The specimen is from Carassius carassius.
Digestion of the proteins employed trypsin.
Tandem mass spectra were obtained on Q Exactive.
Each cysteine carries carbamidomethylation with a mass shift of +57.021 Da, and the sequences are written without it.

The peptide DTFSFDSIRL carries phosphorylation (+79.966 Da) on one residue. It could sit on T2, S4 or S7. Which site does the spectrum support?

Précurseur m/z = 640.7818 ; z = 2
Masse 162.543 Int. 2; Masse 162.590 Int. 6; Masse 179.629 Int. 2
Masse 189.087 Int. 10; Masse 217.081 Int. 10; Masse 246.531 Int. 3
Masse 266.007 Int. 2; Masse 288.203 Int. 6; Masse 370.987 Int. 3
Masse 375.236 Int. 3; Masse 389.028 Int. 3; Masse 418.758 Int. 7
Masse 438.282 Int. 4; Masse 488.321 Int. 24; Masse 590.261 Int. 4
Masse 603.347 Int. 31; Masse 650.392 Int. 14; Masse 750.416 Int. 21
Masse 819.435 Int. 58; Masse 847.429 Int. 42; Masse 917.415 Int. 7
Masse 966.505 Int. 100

The answer is S4, corresponding to DTFS[Phospho]FDSIRL. Supporting ion data: b2 at 217.081 and y7 at 917.415. Fit: S4, not T2. There is a fit between y4 at 488.321, y5 at 603.347 and y6 at 750.416 and S4, and none between y4 at 488.321, y5 at 603.347 and y6 at 750.416 and S7.

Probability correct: 99%
Annotated peaks: 189.087 -> a2; 217.081 -> b2; 288.203 -> y2; 488.321 -> y4; 603.347 -> y5; 750.416 -> y6; 819.435 -> y7-H3PO4; 917.415 -> y7; 966.505 -> y8-H3PO4